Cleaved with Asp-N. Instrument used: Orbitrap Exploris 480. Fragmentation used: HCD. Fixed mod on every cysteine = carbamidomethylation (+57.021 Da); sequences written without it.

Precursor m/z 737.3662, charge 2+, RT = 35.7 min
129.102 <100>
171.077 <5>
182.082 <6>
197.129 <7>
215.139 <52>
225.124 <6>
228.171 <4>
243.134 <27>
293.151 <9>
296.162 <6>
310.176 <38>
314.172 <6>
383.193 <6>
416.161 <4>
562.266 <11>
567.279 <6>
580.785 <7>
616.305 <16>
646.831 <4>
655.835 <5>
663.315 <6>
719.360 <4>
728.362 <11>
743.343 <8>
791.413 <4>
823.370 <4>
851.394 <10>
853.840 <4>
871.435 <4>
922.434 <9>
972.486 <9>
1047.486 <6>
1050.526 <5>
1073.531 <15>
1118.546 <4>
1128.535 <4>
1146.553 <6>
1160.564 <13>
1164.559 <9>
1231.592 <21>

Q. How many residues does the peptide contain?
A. It contains 13 residues.

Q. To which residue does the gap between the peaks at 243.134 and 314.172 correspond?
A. Gap: 71.038 | Match: alanine (A) | Residue mass: 71.037

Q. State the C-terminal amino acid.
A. Tyrosine (Y)

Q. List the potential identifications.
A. ELASTTKCSSVKY (0.99)

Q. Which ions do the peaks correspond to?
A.
* 182.08 = y1
* 310.18 = y2
* 743.34 = y6
* 871.44 = y7
* 972.49 = y8
* 1073.53 = y9
* 1160.56 = y10
* 580.79 = y10^2+
* 1231.59 = y11
* 616.31 = y11^2+
* 243.13 = b2
* 314.17 = b3
* 1164.56 = b11
* 646.83 = b12^2+
* 293.15 = y2-NH3
* 225.12 = b2-H2O
* 296.16 = b3-H2O
* 383.19 = b4-H2O
* 1047.49 = b10-H2O
* 1146.55 = b11-H2O
* 215.14 = a2
* 728.36 = prec-H2O^2+
* 228.17 = int(VK)

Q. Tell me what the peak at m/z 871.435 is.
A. m/z 871.435 is identified as y7, representing the last 7 residues (KCSSVKY), charge 1+.

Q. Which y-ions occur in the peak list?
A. y1, y2, y6, y7, y8, y9, y10 and y11.